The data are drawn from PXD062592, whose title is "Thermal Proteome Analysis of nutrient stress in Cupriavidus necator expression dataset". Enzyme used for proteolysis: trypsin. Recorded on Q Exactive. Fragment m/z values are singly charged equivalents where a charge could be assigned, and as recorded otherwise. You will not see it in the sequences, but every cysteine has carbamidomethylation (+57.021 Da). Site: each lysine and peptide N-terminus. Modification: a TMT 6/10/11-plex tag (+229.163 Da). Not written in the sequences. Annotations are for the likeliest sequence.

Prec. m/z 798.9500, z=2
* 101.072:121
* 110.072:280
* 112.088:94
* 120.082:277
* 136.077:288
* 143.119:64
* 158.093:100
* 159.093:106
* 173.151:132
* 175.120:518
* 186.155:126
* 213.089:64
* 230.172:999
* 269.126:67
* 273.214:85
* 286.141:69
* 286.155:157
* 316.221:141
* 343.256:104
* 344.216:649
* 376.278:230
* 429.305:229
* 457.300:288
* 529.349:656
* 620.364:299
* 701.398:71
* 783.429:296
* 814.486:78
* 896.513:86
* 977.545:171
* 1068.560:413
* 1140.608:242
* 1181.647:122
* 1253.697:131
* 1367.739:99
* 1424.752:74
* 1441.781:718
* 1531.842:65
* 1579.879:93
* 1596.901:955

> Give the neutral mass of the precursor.
Computed: 1595.885 Da. Method: (m/z − 1.00728) × 2.

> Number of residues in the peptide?
Length: 11 residues.

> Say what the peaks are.
175.120	y1 +R
529.349	y4 +LIQ
701.398	y6 +GD
814.486	y7 +I
977.545	y8 +Y
1140.608	y9 +Y
1253.697	y10 +I
344.216	b1 +N
457.300	b2 +I
620.364	b3 +Y
783.429	b4 +Y
896.513	b5 +I
1068.560	b7 +GD
1181.647	b8 +L
158.093	y1-NH3
286.155	y2-NH3
316.221	a1
429.305	a2
1596.901	prec
286.141	int(IGD)
101.072	Imm-Q
112.088	Imm-R-NH3
136.077	Imm-Y
230.172	tag ion

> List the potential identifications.
NIYYIGDLIQR (near certain, 99%)

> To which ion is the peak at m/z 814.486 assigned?
m/z: 814.486 | Ion: y7 | Description: the last 7 residues (IGDLIQR), charge 1+

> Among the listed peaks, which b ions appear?
b1, b2, b3, b4, b5, b7 and b8.

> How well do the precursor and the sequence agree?
The calculated m/z comes out at 798.9510, for an error of -1.2 ppm.